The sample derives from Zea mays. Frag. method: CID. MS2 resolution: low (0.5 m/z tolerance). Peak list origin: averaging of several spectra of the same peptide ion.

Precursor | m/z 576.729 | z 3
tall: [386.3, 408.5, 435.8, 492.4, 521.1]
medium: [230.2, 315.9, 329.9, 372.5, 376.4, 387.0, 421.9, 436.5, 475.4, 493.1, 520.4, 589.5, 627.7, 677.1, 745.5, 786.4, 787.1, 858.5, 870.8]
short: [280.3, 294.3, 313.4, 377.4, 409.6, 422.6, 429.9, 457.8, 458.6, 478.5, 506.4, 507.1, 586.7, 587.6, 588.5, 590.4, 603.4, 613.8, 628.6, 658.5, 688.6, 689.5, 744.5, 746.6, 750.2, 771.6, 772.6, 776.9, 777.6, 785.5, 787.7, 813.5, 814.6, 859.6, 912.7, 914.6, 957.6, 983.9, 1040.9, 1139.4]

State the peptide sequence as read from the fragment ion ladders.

The neutral mass calculated from the precursor m/z 576.729 and charge 3+ is 1727.165 Da.

y ions, from the C-terminus, starting at water plus a proton (19.018):
y1 376.4: +357.4 = K(+229.16)
y2 475.4: +99.0 = V
y3 589.5: +114.1 = N
y4 688.6: +99.1 = V
y5 745.5: +56.9 = G
y6 858.5: +113.0 = L/I
y7 957.6: +99.1 = V
Last y ion to MH+: 770.6 = a gap that this step does not resolve

With a proton (1.007) as the starting point, the b ladder from the N-terminus reads:
b1 587.6: +586.6 = K(+229.16) with the terminal +229.16
b2 658.5: +70.9 = A
b3 771.6: +113.1 = L/I
b4 870.8: +99.2 = V
b5 983.9: +113.1 = L/I
b6 1040.9: +57.0 = G

The matched sequence, (tmt)-K(tmt)ALVLGVNVK(tmt), has a theoretical mass of 1727.164 Da. The steps do not tell L from I, so the letters chosen there are not shown by the ladders.

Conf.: 0.99
Annotated peaks: 521.1 (b6++), 386.3 (b3++), 435.8 (b4++), 492.4 (b5++), 627.7 (b8++), 376.4 (y1), 589.5 (y3), 745.5 (y5), 329.9 (b2++), 858.5 (y6), 677.1 (b9++), 475.4 (y2), 870.8 (b4), 294.3 (b1++), 746.6 (y5 13C), 688.6 (y4), 590.4 (y3 13C), 377.4 (y1 13C), 859.6 (y6 13C), 658.5 (b2), 587.6 (b1), 957.6 (y7), 771.6 (b3), 983.9 (b5), 1040.9 (b6), 689.5 (y4 13C), 429.9 (y6++)